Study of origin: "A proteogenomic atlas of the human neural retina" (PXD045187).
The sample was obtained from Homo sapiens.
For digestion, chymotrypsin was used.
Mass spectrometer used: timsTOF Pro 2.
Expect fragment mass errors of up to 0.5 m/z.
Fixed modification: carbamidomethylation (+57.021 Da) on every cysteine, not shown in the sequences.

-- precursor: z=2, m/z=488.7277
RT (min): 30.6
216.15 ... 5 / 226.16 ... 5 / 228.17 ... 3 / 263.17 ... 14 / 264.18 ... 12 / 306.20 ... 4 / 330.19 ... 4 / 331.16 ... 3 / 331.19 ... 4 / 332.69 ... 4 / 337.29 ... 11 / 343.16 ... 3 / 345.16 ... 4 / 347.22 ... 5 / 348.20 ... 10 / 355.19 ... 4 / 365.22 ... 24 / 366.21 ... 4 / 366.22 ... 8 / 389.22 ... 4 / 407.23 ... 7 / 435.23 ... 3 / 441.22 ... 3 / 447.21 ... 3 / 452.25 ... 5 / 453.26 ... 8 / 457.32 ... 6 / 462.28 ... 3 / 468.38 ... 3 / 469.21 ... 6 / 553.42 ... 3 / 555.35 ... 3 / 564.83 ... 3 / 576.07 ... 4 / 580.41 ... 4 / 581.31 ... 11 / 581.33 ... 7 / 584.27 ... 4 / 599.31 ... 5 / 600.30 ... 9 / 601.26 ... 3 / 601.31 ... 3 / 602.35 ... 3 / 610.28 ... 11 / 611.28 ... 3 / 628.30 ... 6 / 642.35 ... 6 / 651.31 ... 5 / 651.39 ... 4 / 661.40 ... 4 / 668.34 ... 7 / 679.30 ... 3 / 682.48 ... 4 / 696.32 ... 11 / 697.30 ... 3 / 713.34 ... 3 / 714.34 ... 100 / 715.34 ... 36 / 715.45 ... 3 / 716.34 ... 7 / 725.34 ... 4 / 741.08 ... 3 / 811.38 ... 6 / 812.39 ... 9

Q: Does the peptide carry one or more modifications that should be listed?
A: None to report.

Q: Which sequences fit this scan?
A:
  NLHSFDPF (99%)

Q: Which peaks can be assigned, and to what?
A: b_6 = 714.34, b_6 13C = 715.34, b_3 = 365.22, y_2 = 263.17, b_5-H2O = 581.31, b_6-H2O = 696.32, a_3 = 337.29, b_3-NH3 = 348.20, b_7 = 811.38, b_5 = 599.31, b_3-H2O = 347.22, b_4 = 452.25, b_3 13C = 366.21, b_4-NH3 = 435.23, b_2 = 228.17

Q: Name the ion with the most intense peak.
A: The peak at m/z 714.34 is the ion b_6, which here means the first 6 residues (NLHSFD), charge 1+.

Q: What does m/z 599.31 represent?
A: m/z 599.31, ion b_5, the first 5 residues (NLHSF), charge 1+.

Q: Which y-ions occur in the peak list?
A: y2.